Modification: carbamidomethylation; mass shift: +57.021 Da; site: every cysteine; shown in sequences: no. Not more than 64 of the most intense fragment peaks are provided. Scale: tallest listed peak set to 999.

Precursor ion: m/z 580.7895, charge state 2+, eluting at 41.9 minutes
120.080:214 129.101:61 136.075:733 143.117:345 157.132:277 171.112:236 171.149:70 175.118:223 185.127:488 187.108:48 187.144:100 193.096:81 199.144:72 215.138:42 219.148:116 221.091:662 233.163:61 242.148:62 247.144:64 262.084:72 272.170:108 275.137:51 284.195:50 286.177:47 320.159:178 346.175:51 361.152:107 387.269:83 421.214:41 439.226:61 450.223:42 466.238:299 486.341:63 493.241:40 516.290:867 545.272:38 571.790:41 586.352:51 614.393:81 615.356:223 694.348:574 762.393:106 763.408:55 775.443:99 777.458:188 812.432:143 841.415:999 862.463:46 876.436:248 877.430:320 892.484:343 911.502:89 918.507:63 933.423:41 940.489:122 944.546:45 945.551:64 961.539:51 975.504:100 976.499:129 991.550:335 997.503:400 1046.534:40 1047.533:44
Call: YGVFLDYQR
ID confidence: 99%
PTMs: none
Monoisotopic mass: 1159.5662 Da
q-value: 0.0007
Source protein: 1,4-alpha-glucan branching enzyme (CELE_T04A8.7, Q22137)
Observed mass: 1159.564 Da
Fragment assignments:
120.080  imm(F)
136.075  imm(Y)
175.118  y1
193.096  a2
219.148  VF-28 internal
221.091  b2
247.144  VF internal
320.159  b3
421.214  y6^2+
466.238  y3
694.348  y5
841.415  y6
940.489  y7
997.503  y8

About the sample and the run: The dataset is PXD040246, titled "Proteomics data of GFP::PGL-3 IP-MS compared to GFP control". Source organism: Caenorhabditis elegans. Conditions of this sample: material: embryos; treatment: heat stress (26 °C); extract: GFP-Trap immunoprecipitation. Digested with trypsin. Instrument: Orbitrap Exploris 480 (fragmentation by HCD).